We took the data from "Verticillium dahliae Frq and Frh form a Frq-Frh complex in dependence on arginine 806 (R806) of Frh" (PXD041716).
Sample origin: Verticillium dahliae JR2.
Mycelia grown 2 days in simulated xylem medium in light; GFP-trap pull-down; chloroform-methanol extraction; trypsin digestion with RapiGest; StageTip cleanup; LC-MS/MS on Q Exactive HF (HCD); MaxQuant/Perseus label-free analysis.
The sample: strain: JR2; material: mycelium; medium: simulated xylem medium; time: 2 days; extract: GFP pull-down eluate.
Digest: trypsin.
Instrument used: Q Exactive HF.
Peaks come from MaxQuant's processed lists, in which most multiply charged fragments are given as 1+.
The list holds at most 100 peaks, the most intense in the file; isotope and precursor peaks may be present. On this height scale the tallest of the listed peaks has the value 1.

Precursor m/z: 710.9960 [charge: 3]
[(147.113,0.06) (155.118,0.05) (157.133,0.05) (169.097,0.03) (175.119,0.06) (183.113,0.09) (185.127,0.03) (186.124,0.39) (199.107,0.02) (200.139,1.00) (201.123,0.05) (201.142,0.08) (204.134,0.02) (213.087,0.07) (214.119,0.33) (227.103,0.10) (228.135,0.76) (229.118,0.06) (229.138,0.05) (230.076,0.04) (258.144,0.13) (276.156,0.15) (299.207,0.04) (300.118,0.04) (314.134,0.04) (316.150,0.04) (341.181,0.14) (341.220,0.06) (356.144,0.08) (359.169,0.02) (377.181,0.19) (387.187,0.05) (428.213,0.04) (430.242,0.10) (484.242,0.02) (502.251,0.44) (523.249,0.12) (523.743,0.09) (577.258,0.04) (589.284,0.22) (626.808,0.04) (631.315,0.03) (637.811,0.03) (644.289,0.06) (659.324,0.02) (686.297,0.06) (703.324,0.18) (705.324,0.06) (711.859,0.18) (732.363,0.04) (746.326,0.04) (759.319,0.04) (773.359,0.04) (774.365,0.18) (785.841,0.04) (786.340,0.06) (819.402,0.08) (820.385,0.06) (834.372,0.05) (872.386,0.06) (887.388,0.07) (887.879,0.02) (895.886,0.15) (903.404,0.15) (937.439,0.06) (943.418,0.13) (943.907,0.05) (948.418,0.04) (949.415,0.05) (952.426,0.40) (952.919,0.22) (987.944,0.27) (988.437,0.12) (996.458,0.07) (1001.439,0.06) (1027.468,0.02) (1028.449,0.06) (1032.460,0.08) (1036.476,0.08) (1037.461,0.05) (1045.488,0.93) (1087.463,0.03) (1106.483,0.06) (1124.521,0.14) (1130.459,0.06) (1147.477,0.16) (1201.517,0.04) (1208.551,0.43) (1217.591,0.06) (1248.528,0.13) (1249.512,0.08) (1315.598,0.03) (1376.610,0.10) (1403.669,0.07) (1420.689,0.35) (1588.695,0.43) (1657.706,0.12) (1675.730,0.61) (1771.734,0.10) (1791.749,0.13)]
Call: (+57.02)-VAIDSPDKTDEEANSPEEK
Match probability: 0.85
Other candidates: other [0.15]
Modified residues: carbamidomethylation on the N-terminus
Elemental formula: C87H139N23O39
Monoisotopic mass: 2129.9601 Da
Precursor error: +2.9 ppm
Matched intensity: 58%
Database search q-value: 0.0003
Source protein: RRM domain-containing protein (BJF96_g2511, A0A2J8FCL4)
Location: 321-339
Organism: Verticillium dahliae
Ion assignments: [(147.113, "y1+"), (276.156, "y2+"), (502.251, "y4+"), (589.284, "y5+"), (703.324, "y6+"), (774.365, "y7+"), (903.404, "y8+"), (1032.460, "y9+"), (1147.477, "y10+"), (1248.528, "y11+"), (1376.610, "y12+"), (746.326, "y13++"), (1588.695, "y14+"), (1675.730, "y15+"), (895.886, "y16++"), (952.426, "y17++"), (987.944, "y18++"), (228.135, "b2+"), (341.220, "b3+"), (258.144, "y2-H2O+"), (387.187, "y3-H2O+"), (484.242, "y4-H2O+"), (686.297, "y6-NH3+"), (1130.459, "y10-NH3+"), (785.841, "y14-H2O++"), (786.340, "y14-NH3++"), (1657.706, "y15-H2O+"), (943.418, "y17-H2O++"), (943.907, "y17-NH3++"), (200.139, "a2+"), (705.324, "prec-NH3+++"), (157.133, "int(AI-CO)"), (185.127, "int(AI)"), (199.107, "int(PE-CO)"), (201.123, "int(ID-CO)"), (213.087, "int(PD)"), (227.103, "int(PE)"), (229.118, "int(ID)"), (300.118, "int(DSP)"), (314.134, "int(SPE)"), (316.150, "int(IDS)"), (341.181, "int(PDK)"), (356.144, "int(PEE)"), (428.213, "int(SPDK)"), (201.142, "a2+ isotope"), (229.138, "b2+ isotope"), (952.919, "y17++ isotope")]